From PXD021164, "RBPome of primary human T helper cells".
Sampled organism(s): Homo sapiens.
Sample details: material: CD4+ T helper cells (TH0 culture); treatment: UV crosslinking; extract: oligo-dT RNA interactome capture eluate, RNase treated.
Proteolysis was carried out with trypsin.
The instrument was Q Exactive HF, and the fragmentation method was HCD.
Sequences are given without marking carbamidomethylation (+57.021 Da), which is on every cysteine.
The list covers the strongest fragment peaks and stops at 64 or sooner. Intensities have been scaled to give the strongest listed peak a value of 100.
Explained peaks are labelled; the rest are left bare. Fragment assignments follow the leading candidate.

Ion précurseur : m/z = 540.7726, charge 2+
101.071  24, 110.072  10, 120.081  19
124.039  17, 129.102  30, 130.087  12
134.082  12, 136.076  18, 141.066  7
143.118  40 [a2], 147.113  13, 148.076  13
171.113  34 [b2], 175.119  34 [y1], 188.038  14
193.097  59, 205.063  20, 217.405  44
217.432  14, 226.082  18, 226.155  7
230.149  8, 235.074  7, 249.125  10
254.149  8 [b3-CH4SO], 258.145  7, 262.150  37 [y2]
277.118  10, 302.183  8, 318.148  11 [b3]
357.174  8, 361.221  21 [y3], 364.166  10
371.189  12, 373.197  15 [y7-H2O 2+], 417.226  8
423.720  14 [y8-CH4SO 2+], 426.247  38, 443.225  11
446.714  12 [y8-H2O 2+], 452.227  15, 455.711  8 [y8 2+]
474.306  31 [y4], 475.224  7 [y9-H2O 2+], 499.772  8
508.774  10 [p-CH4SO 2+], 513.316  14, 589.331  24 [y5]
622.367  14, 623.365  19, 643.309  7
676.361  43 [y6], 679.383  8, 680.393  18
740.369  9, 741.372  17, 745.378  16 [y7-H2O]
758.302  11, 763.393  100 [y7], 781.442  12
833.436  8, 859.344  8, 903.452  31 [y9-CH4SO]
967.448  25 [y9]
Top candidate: LGM(+15.99)SSDLVSR [0.99]
PTMs: oxidation on M3 | Elemental formula: C43H77N13O17S | Monoisotopic mass: 1079.5281 Da | Matched intensity: 44% | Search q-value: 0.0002 | Species: Homo sapiens | Measured neutral mass: 1079.531 Da | Order not shown by the fragments: none